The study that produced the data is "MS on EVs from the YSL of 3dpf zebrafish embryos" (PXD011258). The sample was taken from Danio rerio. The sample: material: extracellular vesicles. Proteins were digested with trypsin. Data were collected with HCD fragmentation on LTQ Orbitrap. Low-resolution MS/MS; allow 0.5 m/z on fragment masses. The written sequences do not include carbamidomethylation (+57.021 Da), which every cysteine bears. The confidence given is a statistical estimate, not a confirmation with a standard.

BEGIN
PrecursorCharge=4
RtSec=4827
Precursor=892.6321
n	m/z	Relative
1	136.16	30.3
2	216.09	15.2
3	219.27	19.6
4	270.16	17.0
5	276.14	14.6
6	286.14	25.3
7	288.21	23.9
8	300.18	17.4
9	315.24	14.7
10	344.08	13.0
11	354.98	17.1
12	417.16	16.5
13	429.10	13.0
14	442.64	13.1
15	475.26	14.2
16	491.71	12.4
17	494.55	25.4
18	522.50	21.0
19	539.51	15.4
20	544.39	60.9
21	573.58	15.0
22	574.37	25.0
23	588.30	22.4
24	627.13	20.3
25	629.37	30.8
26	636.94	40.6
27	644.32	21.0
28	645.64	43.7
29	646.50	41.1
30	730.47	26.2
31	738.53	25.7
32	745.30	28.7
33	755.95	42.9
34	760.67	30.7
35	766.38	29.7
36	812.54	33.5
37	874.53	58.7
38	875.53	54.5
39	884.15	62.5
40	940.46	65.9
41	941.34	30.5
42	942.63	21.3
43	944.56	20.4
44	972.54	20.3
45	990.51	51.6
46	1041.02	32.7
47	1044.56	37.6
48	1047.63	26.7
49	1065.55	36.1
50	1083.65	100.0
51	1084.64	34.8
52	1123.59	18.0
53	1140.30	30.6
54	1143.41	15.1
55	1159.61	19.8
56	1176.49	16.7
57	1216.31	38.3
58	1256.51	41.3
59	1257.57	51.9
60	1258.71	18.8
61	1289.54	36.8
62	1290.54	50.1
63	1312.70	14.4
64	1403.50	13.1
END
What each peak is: 136.16 is imm. Y, 494.55 is y8²⁺, 544.39 is b10²⁺, 627.13 is y16³⁺, 644.32 is b5, 645.64 is b12²⁺, 730.47 is b14²⁺, 745.30 is b6, 760.67 is y20³⁺, 766.38 is y13²⁺, 874.53 is y15²⁺, 944.56 is a9, 972.54 is b9, 990.51 is y17²⁺, 1044.56 is y9, 1083.65 is y19²⁺, 1140.30 is y20²⁺, 1159.61 is y10, 1256.51 is y11, 1289.54 is b12
Match: IEHTYTGGLDSDLGETMSECDPDGPLMCHTTK (0.99)
Modified residues: only the fixed ones
Molecular formula: C146H227N39O57S4
Calculated mass: 3566.4946 Da
Mass error: +1.3 ppm
Explained intensity: 39%
Protein's organism: Danio rerio
Measured neutral mass: 3566.499 Da